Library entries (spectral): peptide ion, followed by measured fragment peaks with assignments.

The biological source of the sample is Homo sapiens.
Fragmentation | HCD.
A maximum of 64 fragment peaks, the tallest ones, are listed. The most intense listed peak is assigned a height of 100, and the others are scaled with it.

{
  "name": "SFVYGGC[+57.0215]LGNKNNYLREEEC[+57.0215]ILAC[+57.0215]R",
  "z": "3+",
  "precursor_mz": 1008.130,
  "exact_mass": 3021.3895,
  "peaks": {"110.07": 7, "120.08": [17, "imm. F"], "126.05": 9, "129.10": 21, "133.04": [6, "imm. C(cam)"], "136.08": [24, "imm. Y"], "138.05": 22, "159.09": 10, "168.06": 9, "175.12": [18, "y1"], "186.08": 5, "201.12": 5, "204.09": 13, "207.11": [61, "a2"], "226.12": 3, "228.13": 3, "235.11": [100, "b2"], "235.14": 7, "289.15": 6, "334.17": [46, "b3"], "366.14": 3, "668.31": [3, "y10 2+"], "686.87": 3, "771.31": [2, "b7"], "792.38": [6, "y6"], "805.04": 3, "823.71": 7, "842.72": 22, "863.41": [3, "y13 2+"], "891.41": 8, "897.08": [53, "y22 3+"], "920.43": [12, "y14 2+"], "930.10": [39, "y23 3+"], "953.16": 6, "961.47": 5, "976.46": 2, "977.80": 2, "978.47": [3, "b17-NH3 2+"], "979.44": 5, "984.48": [3, "y15 2+"], "985.48": 6, "993.48": 6, "999.44": 3, "1002.14": [8, "parent-H2O 3+"], "1002.46": [13, "parent-NH3 3+"], "1002.78": 11, "1041.50": [6, "y16 2+"], "1041.99": 7, "1050.51": 3, "1061.48": [3, "y17-NH3 2+"], "1070.01": [42, "y17 2+"], "1126.55": [19, "y18 2+"], "1176.57": 3, "1190.08": 3, "1198.06": [3, "y19-NH3 2+"], "1206.56": [13, "y19 2+"], "1218.56": 3, "1227.58": 3, "1235.07": [28, "y20 2+"], "1255.08": [8, "y21-NH3 2+"], "1263.59": [82, "y21 2+"], "1336.61": [11, "y22-NH3 2+"], "1345.12": [71, "y22 2+"], "1394.65": [16, "y23 2+"]}
}
Confidence: very likely